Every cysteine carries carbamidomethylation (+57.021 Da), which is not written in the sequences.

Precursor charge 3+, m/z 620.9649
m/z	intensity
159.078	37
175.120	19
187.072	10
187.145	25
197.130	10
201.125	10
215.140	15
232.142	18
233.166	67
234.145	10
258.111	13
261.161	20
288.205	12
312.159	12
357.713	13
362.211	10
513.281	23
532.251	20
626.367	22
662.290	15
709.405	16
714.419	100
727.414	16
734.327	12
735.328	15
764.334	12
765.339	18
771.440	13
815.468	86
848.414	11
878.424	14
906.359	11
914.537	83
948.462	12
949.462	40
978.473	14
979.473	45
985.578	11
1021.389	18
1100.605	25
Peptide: RDGLALTLDDENSNDGR (99%)
Formula: C73H121N25O32
Calculated monoisotopic mass: 1859.8609 Da
Precursor error: +6.4 ppm
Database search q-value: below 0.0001
Source protein: 30K protein 3 (H9B436)
Precursor neutral mass: 1859.873 Da
Labelled peaks:
y1 175.120
y2 232.142
b5 513.281
b6 626.367
y6 662.290
b7-H2O 709.405
b7 727.414
y8 906.359
y9 1021.389

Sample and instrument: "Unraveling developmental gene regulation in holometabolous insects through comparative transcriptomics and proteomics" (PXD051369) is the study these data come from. Source organism: Bombyx mori. Sample conditions: material: whole animal; time: egg, freshly laid (white); stage: egg. The proteins had been digested by trypsin. The instrument was Orbitrap Exploris 480, and the fragmentation method was HCD.